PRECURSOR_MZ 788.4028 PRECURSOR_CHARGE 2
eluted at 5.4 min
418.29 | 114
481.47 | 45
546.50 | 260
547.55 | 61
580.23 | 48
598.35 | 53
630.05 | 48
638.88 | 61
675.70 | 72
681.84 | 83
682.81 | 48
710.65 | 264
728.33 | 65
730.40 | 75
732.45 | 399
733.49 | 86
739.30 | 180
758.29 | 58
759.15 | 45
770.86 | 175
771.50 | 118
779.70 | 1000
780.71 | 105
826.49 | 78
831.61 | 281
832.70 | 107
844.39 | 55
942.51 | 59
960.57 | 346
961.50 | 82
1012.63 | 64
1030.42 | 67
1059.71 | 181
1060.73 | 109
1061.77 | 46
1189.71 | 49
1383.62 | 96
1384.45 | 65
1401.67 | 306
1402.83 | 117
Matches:
* VGGSSEVEVGEKKDR (high, 99%)
Mods: none
Calculated monoisotopic mass: 1574.7900 Da
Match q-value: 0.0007
Precursor neutral mass: 1574.791 Da
Order taken from the database: S4-E6, G10-E11, K13-D14
Assignments:
418.29 | 114 = y3
481.47 | 45 = unknown
546.50 | 260 = y4
547.55 | 61 = y4 13C
580.23 | 48 = unknown
598.35 | 53 = b7-H2O
630.05 | 48 = unknown
638.88 | 61 = unknown
675.70 | 72 = unknown
681.84 | 83 = y12++
682.81 | 48 = unknown
710.65 | 264 = y13++
728.33 | 65 = b8-NH3
730.40 | 75 = unknown
732.45 | 399 = y6
733.49 | 86 = y6 13C
739.30 | 180 = y14++
758.29 | 58 = unknown
759.15 | 45 = unknown
770.86 | 175 = unknown
771.50 | 118 = unknown
779.70 | 1000 = precursor-H2O++
780.71 | 105 = unknown
826.49 | 78 = b9-H2O
831.61 | 281 = y7
832.70 | 107 = y7 13C
844.39 | 55 = b9
942.51 | 59 = y8-H2O
960.57 | 346 = y8
961.50 | 82 = y8 13C
1012.63 | 64 = b11-H2O
1030.42 | 67 = b11
1059.71 | 181 = y9
1060.73 | 109 = y9 13C
1061.77 | 46 = unknown
1189.71 | 49 = unknown
1383.62 | 96 = b14-H2O
1384.45 | 65 = b14-H2O 13C
1401.67 | 306 = b14
1402.83 | 117 = b14 13C

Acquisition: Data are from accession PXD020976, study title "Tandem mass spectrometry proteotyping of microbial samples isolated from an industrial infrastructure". Microbial isolates from water of two industrial radionuclide storage pools were cultured and identified by tandem mass spectrometry proteotyping (phylopeptidomics). Each isolate proteome was analysed to determine its taxonomy, with no experimental comparison between conditions. The enzyme used for digestion was trypsin. Run on LTQ Orbitrap. MS2 resolution: low (0.5 m/z tolerance).